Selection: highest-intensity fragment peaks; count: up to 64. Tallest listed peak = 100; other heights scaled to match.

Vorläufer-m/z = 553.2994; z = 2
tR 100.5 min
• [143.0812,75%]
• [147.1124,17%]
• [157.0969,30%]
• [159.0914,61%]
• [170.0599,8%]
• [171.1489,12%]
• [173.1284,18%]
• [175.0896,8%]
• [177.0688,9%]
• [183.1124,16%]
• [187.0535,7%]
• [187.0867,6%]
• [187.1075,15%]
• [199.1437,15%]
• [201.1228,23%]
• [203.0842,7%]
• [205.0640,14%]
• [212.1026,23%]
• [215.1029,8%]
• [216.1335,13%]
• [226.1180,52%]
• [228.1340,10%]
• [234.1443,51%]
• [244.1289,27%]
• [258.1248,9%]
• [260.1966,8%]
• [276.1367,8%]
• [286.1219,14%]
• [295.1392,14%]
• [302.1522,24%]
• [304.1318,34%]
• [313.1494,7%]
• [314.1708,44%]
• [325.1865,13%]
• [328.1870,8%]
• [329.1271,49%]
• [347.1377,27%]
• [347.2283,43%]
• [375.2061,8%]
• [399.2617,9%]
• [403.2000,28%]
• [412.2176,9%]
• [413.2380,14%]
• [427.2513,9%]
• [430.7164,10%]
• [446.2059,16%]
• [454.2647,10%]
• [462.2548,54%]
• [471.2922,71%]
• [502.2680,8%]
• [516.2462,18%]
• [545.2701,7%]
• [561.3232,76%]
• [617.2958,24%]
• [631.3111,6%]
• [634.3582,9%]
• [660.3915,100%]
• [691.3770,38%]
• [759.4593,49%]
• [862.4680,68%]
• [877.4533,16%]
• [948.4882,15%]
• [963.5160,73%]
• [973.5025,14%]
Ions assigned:
  147.1124 y(1) +K
  234.1443 y(2) +S
  347.2283 y(3) +I
  462.2548 y(4) +D
  561.3232 y(5) +V
  660.3915 y(6) +V
  759.4593 y(7) +V
  862.4680 y(8) +C
  963.5160 y(9) +T
  143.0812 b(1) +(+43.01)-V
  244.1289 b(2) +T
  347.1377 b(3) +C
  446.2059 b(4) +V
  545.2701 b(5) +V
  226.1180 b(2)-H2O
  329.1271 b(3)-H2O
  216.1335 a(2)
  171.1489 internal VV-CO
  173.1284 internal IS-CO
  175.0896 internal CV-CO
  177.0688 internal TC-CO
  183.1124 internal IS-H2O
  187.0535 internal TC-H2O
  187.1075 internal VD-CO
  199.1437 internal VV
  201.1228 internal IS
  203.0842 internal CV
  205.0640 internal TC
  215.1029 internal VD
  286.1219 internal TCV-H2O
  302.1522 internal CVV
  304.1318 internal TCV
  314.1708 internal VVD
  328.1870 internal VDI
  403.2000 internal TCVV
  413.2380 internal VVVD
  427.2513 internal VVDI
Best hit: (+43.01)-VTCVVVDISK
Conf.: 90%
Modified residues: carbamylation on the N-terminus
Elemental formula: C47H84N12O16S
Theoretical neutral mass: 1104.5849 Da
Precursor error: -0.6 ppm
Explained intensity: 71%
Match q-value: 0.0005
Order not shown by the fragments: none

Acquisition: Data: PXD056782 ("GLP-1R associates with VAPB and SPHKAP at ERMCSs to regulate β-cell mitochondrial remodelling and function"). The sample is from Rattus norvegicus. Sample details: material: beta cell line (insulinoma cells); extract: anti-FLAG co-immunoprecipitate, on-bead tryptic digest. The proteins were cleaved with trypsin. Acquisition: HCD on Q Exactive.